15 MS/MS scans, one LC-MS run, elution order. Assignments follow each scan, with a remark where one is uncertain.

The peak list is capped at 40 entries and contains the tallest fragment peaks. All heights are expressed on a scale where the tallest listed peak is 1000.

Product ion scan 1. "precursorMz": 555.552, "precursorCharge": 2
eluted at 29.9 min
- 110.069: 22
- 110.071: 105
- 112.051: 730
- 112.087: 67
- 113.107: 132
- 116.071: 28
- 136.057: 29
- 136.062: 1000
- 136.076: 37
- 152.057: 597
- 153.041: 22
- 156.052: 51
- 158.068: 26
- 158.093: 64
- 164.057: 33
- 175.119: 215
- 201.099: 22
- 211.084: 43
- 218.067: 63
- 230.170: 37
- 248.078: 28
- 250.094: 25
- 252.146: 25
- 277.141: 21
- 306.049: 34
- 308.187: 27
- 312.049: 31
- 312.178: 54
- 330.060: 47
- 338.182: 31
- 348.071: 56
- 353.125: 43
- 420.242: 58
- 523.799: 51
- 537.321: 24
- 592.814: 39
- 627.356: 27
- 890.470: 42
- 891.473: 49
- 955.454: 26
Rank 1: no reliable match

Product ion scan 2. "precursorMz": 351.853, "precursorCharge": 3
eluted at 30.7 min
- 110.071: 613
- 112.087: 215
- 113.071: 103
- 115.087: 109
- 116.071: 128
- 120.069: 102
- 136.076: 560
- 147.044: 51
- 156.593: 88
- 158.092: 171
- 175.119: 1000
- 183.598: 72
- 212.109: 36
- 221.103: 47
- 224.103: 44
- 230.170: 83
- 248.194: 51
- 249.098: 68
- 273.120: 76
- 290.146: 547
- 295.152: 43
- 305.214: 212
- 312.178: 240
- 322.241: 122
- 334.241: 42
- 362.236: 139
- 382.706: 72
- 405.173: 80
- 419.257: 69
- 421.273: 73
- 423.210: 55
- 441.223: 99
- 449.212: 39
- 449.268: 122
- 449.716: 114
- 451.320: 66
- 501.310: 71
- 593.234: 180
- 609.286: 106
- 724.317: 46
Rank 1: unidentified

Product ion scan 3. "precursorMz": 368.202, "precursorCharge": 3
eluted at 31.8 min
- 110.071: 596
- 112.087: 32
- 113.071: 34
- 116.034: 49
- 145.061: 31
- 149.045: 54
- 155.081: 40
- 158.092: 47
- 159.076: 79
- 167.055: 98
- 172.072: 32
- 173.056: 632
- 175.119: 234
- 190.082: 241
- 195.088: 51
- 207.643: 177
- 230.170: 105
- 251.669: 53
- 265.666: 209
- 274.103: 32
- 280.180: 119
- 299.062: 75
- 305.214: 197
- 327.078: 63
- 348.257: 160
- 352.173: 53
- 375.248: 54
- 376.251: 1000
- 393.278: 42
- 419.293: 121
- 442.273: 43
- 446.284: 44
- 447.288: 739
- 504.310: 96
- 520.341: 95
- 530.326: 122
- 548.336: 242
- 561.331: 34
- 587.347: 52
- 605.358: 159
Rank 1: not identified

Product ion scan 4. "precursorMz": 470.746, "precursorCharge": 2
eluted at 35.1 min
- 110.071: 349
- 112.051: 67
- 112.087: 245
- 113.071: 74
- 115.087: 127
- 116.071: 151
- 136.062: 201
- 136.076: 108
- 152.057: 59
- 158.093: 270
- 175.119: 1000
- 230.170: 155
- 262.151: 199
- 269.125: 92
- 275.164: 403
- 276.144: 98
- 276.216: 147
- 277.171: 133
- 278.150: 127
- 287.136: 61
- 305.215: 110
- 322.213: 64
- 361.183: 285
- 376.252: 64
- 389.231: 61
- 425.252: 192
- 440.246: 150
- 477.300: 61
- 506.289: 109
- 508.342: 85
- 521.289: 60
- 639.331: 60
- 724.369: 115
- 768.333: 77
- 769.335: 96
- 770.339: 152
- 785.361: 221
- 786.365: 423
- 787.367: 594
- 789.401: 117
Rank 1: unknown

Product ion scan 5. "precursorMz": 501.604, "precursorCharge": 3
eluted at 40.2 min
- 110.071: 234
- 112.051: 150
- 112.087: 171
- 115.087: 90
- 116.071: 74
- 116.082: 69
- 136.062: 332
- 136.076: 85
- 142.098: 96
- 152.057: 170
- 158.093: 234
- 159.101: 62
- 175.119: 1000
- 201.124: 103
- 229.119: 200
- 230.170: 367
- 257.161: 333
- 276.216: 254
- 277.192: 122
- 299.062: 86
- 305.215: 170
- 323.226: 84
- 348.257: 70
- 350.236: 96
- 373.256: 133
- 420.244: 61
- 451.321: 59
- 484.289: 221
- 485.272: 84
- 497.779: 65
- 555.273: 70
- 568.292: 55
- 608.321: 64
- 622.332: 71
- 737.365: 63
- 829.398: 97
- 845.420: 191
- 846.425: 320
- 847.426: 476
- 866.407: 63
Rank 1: unidentified

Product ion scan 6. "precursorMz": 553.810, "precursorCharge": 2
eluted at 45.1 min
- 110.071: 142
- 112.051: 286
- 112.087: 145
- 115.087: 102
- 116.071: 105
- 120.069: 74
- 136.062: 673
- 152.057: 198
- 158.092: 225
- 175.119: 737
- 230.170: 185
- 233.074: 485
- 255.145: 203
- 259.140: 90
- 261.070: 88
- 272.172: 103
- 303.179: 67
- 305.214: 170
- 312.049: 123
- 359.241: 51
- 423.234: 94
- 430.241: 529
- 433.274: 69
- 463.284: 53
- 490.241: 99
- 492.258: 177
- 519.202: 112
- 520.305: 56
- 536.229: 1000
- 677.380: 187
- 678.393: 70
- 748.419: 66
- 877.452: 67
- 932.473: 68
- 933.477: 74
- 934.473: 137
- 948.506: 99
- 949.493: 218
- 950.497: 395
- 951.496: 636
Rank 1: [+304.2071]-QEVSSPR
How sure: low
Peak annotations:
* 175.119 = y1+
* 272.172 = y2+
* 433.274 = b1+
* 748.419 = b4+
* 158.092 = y1-NH3+
* 255.145 = y2-NH3+
* 112.087 = immonium R-NH3
* 305.214 = whole tag

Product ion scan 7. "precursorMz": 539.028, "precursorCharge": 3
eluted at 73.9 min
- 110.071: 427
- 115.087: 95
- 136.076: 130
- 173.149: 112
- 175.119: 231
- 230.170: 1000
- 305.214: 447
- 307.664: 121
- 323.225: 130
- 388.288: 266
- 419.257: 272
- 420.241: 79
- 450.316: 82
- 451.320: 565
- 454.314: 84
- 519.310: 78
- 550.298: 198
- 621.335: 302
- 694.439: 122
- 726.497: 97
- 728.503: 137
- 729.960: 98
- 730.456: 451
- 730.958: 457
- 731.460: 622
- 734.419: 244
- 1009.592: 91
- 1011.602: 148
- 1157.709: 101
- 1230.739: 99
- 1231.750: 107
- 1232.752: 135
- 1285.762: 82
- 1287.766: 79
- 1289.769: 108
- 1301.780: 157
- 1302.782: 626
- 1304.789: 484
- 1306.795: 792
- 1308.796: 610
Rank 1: none found

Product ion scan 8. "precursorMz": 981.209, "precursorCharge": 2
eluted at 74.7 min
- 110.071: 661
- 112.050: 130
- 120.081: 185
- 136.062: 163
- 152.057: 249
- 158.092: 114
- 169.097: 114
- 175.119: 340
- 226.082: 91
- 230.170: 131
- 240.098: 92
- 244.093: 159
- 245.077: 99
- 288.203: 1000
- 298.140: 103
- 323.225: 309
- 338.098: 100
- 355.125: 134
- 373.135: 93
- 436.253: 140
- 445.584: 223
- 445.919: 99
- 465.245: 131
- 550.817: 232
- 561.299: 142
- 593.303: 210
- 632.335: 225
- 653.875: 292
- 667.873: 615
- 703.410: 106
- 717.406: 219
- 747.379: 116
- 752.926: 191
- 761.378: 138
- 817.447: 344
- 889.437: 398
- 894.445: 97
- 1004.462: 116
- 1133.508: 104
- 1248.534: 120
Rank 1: no confident match

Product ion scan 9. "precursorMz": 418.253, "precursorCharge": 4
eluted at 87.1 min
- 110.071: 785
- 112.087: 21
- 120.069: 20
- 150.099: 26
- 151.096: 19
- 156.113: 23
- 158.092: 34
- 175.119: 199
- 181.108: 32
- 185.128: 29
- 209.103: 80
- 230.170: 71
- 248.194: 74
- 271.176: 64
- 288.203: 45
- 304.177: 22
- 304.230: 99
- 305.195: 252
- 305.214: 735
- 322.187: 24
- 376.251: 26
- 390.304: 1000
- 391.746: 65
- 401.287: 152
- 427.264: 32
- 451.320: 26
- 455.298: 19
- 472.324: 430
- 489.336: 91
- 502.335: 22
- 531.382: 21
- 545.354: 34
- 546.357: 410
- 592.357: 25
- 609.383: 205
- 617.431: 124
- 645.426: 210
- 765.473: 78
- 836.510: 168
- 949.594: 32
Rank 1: unknown
A peptide near this m/z would explain some peaks: [+304.2071]-LAGVHALLR (3+), giving y1+ 175.119, y2+ 288.203, y3+ 401.287, y4+ 472.324, b2+ 489.336, b3+ 546.357, y5+ 609.383, b4+ 645.426, y7+ 765.473, y8+ 836.510

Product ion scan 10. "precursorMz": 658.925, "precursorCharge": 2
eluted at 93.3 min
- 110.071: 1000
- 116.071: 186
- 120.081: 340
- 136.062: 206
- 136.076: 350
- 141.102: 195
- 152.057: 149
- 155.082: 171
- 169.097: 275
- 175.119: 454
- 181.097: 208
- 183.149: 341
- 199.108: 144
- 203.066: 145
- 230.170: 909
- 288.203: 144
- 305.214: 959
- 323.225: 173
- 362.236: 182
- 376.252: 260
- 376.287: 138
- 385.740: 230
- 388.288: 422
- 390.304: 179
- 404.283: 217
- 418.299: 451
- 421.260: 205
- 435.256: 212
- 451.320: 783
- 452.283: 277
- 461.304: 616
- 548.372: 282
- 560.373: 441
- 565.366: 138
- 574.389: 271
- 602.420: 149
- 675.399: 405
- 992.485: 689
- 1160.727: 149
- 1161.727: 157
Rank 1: none found

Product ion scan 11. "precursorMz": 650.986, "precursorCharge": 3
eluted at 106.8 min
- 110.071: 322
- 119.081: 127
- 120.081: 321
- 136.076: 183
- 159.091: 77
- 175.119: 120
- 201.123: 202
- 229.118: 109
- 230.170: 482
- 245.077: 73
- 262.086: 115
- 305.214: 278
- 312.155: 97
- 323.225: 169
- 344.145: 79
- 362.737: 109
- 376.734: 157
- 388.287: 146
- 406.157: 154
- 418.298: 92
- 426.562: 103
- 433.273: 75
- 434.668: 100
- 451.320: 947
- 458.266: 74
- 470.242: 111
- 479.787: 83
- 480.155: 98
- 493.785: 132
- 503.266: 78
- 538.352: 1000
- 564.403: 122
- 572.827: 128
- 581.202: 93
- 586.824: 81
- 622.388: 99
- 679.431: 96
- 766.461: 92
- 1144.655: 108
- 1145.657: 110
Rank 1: unidentified

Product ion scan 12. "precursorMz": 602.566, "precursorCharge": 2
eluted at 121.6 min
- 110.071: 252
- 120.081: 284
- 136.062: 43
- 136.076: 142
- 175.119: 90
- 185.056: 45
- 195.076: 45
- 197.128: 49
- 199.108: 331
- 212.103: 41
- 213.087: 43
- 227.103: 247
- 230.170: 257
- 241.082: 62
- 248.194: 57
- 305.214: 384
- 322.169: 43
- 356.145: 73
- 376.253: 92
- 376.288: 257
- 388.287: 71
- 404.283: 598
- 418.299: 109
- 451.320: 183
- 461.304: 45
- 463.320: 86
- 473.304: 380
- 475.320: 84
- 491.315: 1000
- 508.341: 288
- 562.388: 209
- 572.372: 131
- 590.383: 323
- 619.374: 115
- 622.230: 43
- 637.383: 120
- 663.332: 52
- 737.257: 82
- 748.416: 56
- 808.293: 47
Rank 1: unassigned

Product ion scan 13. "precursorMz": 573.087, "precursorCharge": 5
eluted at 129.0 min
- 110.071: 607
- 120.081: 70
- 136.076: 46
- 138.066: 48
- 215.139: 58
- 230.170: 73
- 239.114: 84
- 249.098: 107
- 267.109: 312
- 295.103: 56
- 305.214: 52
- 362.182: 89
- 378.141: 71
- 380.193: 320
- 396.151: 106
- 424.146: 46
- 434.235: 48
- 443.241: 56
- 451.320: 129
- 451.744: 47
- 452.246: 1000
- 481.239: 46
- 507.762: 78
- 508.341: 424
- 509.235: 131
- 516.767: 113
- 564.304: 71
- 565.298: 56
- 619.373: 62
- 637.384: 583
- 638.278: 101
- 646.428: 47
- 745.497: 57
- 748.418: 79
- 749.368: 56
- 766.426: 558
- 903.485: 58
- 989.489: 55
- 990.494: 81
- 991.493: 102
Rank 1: unknown

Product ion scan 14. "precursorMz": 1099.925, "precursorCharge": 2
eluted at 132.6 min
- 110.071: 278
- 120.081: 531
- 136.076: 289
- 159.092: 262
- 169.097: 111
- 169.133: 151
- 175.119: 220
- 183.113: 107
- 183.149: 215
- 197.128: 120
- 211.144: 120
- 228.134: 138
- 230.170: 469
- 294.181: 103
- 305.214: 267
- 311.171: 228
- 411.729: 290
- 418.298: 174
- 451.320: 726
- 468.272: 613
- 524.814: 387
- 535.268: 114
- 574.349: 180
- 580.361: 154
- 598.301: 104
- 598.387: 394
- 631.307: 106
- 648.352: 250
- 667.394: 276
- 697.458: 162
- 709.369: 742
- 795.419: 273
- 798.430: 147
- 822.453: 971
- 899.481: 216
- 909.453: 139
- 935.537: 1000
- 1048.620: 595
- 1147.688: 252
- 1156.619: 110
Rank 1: no confident match

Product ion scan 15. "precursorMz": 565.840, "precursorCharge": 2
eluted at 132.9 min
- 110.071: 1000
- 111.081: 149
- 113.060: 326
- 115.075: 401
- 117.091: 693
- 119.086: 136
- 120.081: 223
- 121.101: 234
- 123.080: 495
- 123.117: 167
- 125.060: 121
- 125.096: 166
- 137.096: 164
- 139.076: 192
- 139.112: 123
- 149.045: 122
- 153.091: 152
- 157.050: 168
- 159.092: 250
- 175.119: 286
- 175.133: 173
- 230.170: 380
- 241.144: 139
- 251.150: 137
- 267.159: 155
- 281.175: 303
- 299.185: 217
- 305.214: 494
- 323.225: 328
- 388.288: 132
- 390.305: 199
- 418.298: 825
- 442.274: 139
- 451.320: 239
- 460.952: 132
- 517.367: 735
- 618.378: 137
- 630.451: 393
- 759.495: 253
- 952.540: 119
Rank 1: unassigned

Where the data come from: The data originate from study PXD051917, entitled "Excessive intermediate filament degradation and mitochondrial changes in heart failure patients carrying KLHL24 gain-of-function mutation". Sample source (organism): Homo sapiens. The protease used was trypsin. Spectra from Orbitrap Exploris 480, fragmentation method HCD.